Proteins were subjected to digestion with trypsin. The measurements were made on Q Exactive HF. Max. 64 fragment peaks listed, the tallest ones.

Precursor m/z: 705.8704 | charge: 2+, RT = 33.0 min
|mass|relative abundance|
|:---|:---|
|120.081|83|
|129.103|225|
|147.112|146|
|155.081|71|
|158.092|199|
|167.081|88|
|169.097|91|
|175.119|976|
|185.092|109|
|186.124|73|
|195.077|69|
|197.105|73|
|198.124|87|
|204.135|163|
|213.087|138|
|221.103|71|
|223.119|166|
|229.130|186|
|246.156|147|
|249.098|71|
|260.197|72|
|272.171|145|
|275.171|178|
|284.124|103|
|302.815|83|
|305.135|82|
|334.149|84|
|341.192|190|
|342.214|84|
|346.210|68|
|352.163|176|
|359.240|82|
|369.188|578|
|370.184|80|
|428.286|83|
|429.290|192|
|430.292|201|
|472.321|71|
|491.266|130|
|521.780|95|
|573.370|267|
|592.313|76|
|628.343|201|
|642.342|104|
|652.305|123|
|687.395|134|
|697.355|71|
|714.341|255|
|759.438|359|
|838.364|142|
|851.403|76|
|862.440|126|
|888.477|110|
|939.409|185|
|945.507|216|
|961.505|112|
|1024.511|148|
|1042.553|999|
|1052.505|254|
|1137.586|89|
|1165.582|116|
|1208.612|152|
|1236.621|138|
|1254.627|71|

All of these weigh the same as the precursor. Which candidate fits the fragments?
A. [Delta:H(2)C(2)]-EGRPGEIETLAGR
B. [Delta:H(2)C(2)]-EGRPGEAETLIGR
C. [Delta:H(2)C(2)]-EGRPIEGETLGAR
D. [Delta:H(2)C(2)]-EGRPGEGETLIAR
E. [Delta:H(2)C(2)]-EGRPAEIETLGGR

D: [Delta:H(2)C(2)]-EGRPGEGETLIAR. Matches among the b and y ions: 11 for A, 11 for B, 10 for C, 19 for D and 8 for E.

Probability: 90%
Ion assignments: [(175.119, "y1"), (246.156, "y2"), (359.240, "y3"), (472.321, "y4"), (573.370, "y5"), (759.438, "y7"), (888.477, "y8"), (945.507, "y9"), (1042.553, "y10"), (521.780, "y10++"), (628.343, "y12++"), (213.087, "b2"), (369.188, "b3"), (652.305, "b6"), (838.364, "b8"), (939.409, "b9"), (1052.505, "b10"), (1165.582, "b11"), (1236.621, "b12"), (158.092, "y1-NH3"), (229.130, "y2-NH3"), (342.214, "y3-NH3"), (195.077, "b2-H2O"), (352.163, "b3-NH3"), (185.092, "a2"), (341.192, "a3"), (1024.511, "a10"), (1137.586, "a11"), (697.355, "parent-NH3++"), (155.081, "internal PG"), (284.124, "internal PGE")]